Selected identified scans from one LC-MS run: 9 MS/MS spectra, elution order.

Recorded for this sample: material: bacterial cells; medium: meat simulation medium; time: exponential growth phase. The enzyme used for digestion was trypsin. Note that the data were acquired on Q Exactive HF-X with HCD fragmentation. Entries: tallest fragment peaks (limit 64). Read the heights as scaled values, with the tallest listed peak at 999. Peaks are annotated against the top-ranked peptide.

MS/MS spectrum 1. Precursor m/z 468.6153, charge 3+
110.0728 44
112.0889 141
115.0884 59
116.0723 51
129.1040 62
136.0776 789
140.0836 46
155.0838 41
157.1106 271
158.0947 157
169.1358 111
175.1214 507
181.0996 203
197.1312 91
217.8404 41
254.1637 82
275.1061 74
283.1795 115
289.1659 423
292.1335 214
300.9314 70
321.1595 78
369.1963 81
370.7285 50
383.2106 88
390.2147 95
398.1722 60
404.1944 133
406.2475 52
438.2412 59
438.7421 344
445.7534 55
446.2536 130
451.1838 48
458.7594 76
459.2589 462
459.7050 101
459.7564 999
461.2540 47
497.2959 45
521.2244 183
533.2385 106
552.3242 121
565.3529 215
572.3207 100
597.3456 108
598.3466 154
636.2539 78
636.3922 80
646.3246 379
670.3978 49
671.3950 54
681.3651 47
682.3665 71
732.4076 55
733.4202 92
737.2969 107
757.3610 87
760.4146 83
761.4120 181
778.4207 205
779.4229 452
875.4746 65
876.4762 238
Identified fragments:
- y(1), 175.1214
- y(1)-H2O, 157.1106
- y(5), 565.3529
- y(1)-NH3, 158.0947
- Imm-R-NH3, 112.0889
- y(5)^2+, 283.1795
- b(5), 572.3207
- y(6), 636.3922
Best candidate: RGETKPVAPPVPR [fairly confident, 90%]
Probable second peptide in the scan: RPELTYR, 2+, precursor 467.76. Ions: b(2) 254.1637, b(3) 383.2106, y(4) 552.3242, b(5) 597.3456, y(5) 681.3651, y(6) 778.4207

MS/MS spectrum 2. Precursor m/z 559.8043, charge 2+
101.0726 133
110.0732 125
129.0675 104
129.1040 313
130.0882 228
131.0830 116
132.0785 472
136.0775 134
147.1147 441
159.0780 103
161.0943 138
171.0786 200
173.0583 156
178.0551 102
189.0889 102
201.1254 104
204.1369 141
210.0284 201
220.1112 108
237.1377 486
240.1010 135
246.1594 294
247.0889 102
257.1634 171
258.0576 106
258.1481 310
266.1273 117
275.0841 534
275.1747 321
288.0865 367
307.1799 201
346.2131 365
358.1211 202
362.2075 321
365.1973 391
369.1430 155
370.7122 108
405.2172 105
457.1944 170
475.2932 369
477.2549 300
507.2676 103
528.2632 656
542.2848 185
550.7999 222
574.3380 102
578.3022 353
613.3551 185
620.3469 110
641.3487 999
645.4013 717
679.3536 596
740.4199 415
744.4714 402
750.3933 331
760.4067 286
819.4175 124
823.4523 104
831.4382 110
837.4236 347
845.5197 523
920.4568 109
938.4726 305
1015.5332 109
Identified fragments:
- y(1), 147.1147
- y(1)-NH3, 130.0882
- precursor-H2O^2+, 550.7999
- b(3)-NH3, 369.1430
- b(2)-NH3, 240.1010
- a(1), 101.0726
- y(5), 620.3469
- y(4), 507.2676
Best candidate: QQELIQTMK [fairly confident, 90%]

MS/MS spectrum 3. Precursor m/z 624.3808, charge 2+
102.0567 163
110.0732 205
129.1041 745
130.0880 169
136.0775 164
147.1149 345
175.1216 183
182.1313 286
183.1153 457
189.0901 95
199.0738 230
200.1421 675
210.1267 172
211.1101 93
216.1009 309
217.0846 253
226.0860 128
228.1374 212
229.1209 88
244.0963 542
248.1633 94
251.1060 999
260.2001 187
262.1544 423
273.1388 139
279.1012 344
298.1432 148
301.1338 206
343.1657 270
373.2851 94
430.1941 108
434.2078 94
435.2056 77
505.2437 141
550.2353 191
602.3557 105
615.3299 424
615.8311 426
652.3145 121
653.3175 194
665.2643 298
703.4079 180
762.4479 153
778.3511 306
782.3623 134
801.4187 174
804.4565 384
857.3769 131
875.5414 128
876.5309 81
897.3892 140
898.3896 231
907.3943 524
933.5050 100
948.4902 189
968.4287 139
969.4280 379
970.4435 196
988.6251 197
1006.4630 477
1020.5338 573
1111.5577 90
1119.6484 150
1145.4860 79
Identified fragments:
- y(1), 147.1149
- y(1)-NH3, 130.0880
- y(7), 762.4479
- y(10), 1119.6484
- y(2), 248.1633
Best candidate: KMILTQTALTK [fairly confident, 90%]

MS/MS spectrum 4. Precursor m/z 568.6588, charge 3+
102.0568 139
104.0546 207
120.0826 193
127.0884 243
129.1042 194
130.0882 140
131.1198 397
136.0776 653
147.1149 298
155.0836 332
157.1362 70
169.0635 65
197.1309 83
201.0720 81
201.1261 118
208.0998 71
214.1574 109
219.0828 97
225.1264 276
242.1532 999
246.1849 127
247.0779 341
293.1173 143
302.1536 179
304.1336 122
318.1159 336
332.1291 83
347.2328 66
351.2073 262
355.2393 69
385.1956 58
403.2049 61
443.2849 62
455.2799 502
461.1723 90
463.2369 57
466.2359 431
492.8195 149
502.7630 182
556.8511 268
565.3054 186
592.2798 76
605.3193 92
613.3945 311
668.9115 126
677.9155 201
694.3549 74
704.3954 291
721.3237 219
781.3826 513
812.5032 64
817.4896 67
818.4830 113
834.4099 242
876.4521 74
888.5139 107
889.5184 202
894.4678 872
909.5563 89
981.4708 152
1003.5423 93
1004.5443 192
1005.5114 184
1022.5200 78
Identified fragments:
- Imm-Y, 136.0776
- y(11)^2+, 613.3945
- y(1), 147.1149
- y(10)^2+, 556.8511
- y(12)^2+, 677.9155
- y(1)-H2O, 129.1042
- y(9)^2+, 492.8195
- y(1)-NH3, 130.0882
- a(1), 102.0568
- y(2), 246.1849
- y(12)-H2O^2+, 668.9115
- b(4)-H2O, 461.1723
- b(3)-H2O, 332.1291
- b(2)-H2O, 169.0635
- y(8)^2+, 443.2849
Best candidate: EGYELQVSRPSVIVK [confident, 99%]
Probable second peptide in the scan: MDAIVEESLK, 2+, precursor 567.80. Ions: b(2) 247.0779, b(3) 318.1159, y(3) 347.2328, y(5) 605.3193, y(6) 704.3954, y(8) 888.5139, y(9) 1003.5423

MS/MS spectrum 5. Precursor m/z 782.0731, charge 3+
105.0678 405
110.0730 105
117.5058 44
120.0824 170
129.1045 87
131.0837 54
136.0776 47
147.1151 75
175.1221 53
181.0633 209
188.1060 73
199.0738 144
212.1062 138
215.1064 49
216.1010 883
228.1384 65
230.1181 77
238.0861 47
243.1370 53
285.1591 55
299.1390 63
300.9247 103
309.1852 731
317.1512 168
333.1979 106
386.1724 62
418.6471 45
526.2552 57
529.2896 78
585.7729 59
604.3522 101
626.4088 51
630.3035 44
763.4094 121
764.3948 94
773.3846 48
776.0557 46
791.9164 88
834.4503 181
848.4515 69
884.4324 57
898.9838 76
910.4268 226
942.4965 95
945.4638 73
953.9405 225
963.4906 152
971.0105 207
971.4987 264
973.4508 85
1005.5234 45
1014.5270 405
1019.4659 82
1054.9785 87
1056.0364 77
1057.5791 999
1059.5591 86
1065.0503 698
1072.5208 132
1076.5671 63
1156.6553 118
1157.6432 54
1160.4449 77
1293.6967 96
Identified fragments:
- y(10), 1057.5791
- b(2), 216.1010
- y(21)^2+, 1065.0503
- y(20)^2+, 1014.5270
- y(19)^2+, 971.0105
- b(3), 317.1512
- b(2)-NH3, 199.0738
- int. QT-H2O, 212.1062
- y(11), 1156.6553
- Imm-H, 110.0730
- y(6), 604.3522
- y(12), 1293.6967
- y(18)^2+, 942.4965
- y(15)^2+, 791.9164
- y(10)^2+, 529.2896
- int. QT, 230.1181
- y(21)-H2O^2+, 1056.0364
- y(17)^2+, 898.9838
- a(2), 188.1060
- y(16)^2+, 848.4515
- int. NI, 228.1384
- b(3)-H2O, 299.1390
- b(4)-H2O, 386.1724
- b(12)-H2O^2+, 585.7729
- y(1), 175.1221
- precursor-H2O^3+, 776.0557
- y(20)-H2O^2+, 1005.5234
Best candidate: SQTSGSTLSAMHVPENIATSAVR [fairly confident, 90%]

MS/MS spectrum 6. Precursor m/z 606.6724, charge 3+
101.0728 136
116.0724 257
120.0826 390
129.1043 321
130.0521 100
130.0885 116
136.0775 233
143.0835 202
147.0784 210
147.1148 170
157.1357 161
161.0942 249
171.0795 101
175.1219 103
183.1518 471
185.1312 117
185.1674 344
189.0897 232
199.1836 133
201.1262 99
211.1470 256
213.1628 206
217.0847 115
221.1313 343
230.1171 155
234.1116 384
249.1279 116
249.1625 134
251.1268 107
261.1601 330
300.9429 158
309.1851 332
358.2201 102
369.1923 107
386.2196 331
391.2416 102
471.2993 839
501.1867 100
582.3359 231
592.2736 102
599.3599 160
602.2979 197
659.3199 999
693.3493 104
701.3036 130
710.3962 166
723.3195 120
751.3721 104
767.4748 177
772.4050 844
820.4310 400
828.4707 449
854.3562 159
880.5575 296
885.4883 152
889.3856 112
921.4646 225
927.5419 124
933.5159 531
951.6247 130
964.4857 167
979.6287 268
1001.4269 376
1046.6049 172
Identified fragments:
- y(6), 659.3199
- y(7), 772.4050
- b(8), 933.5159
- b(7), 820.4310
- Imm-F, 120.0826
- y(3), 386.2196
- y(5), 602.2979
- b(9), 1046.6049
- y(8), 885.4883
- y(4)-H2O^2+, 249.1279
- y(3)-NH3, 369.1923
- y(1), 175.1219
Best candidate: KFTVTENIILGSEPNR [fairly confident, 90%]

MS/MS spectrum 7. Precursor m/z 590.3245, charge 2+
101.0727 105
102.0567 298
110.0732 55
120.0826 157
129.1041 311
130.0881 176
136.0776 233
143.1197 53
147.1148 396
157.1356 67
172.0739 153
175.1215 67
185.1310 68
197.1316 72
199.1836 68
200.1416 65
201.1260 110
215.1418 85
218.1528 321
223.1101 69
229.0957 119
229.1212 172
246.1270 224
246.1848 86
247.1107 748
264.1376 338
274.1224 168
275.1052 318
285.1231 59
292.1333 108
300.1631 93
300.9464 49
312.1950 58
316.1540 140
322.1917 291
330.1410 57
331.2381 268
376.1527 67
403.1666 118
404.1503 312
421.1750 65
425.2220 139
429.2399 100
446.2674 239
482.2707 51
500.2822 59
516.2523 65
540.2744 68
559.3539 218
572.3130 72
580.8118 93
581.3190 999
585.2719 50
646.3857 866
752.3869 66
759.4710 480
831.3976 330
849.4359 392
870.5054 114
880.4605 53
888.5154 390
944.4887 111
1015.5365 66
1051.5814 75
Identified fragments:
- precursor-H2O^2+, 581.3190
- y(6), 646.3857
- y(7), 759.4710
- y(1), 147.1148
- y(8), 888.5154
- a(2), 264.1376
- b(7)-H2O, 831.3976
- y(2), 218.1528
- b(2)-NH3, 275.1052
- b(3)-NH3, 404.1503
- y(1)-H2O, 129.1041
- Imm-E, 102.0567
- y(3), 331.2381
- y(4), 446.2674
- Imm-Y, 136.0776
- y(5), 559.3539
- y(1)-NH3, 130.0881
- int. LD, 229.1212
- b(2)-H2O, 274.1224
- int. SLD, 316.1540
- b(3)-H2O, 403.1666
- y(8)-H2O, 870.5054
- b(8)-H2O, 944.4887
- y(2)-NH3, 201.1260
- b(2), 292.1333
- a(1), 101.0727
- y(4)-NH3, 429.2399
- y(9), 1051.5814
- int. LA, 185.1310
- int. LA-CO, 157.1356
- b(4)-H2O, 516.2523
- y(2)-H2O, 200.1416
- b(3), 421.1750
Best candidate: QYELSLDLAK [confident, 99%]

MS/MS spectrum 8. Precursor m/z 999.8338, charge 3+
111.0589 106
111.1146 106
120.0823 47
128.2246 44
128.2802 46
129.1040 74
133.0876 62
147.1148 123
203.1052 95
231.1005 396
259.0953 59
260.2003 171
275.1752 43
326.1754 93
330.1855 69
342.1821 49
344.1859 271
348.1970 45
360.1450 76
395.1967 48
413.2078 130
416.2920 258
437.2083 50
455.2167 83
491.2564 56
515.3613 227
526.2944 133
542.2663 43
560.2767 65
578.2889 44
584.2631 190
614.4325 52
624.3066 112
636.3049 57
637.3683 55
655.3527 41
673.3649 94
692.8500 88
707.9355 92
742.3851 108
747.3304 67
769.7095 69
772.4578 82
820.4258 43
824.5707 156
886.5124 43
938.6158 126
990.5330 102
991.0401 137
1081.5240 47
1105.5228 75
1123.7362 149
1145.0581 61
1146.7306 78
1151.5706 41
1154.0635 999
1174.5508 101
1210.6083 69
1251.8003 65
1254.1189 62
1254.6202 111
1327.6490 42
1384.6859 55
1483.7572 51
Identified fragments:
- y(21)^2+, 1154.0635
- b(2), 231.1005
- b(3), 344.1859
- y(1), 147.1148
- y(5), 624.3066
- y(23)^2+ isotope, 1254.6202
- a(2), 203.1052
- b(6)-H2O, 673.3649
- b(3)-H2O, 326.1754
- y(20)^2+, 1105.5228
- y(1)-H2O, 129.1040
- int. LFS-H2O, 330.1855
- y(22)^2+, 1210.6083
- b(5)-H2O, 560.2767
- y(23)^2+, 1254.1189
- y(21)-H2O^2+, 1145.0581
- b(4), 491.2564
- int. PPETIV, 637.3683
- Imm-F, 120.0823
- int. LFS, 348.1970
- b(5), 578.2889
- y(2), 275.1752
- y(7)-H2O, 820.4258
- y(24)^2+, 1327.6490
Best candidate: TELFSLPPETIVYSGHGDDTTIGYEQK [fairly confident, 90%]

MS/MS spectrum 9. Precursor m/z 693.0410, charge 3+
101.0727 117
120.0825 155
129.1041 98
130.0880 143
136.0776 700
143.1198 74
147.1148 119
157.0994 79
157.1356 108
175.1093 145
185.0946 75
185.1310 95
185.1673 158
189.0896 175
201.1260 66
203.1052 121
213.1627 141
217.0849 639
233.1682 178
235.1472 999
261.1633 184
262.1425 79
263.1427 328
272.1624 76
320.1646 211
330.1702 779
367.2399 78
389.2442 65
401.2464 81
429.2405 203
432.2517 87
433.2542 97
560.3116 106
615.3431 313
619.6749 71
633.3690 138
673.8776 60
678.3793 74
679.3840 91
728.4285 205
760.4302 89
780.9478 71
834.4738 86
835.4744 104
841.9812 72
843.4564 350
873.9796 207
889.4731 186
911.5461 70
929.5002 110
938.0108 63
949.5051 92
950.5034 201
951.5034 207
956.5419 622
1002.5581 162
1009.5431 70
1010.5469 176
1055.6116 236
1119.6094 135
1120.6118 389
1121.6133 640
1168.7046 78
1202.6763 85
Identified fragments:
- y(15)^2+, 873.9796
- a(2), 175.1093
- y(1)-NH3, 130.0880
- b(2), 203.1052
- y(1), 147.1148
- Imm-Q, 101.0727
- y(16)-NH3^2+, 929.5002
- y(1)-H2O, 129.1041
- b(2)-H2O, 185.0946
- y(15)-CH4SO^2+, 841.9812
- y(13)^2+, 780.9478
- y(16)^2+, 938.0108
- y(11)^2+, 673.8776
Best candidate: TTQGETIDQLKDVIQM(ox)IK [fairly confident, 90%]
Probable second peptide in the scan: SEIVLDLPEIEK, 2+, precursor 692.89. Ions: b(2) 217.0849, b(3) 330.1702, y(3) 389.2442, b(4) 429.2405, y(5) 615.3431, y(6) 728.4285, y(7) 843.4564, y(8) 956.5419, y(9) 1055.6116, y(10) 1168.7046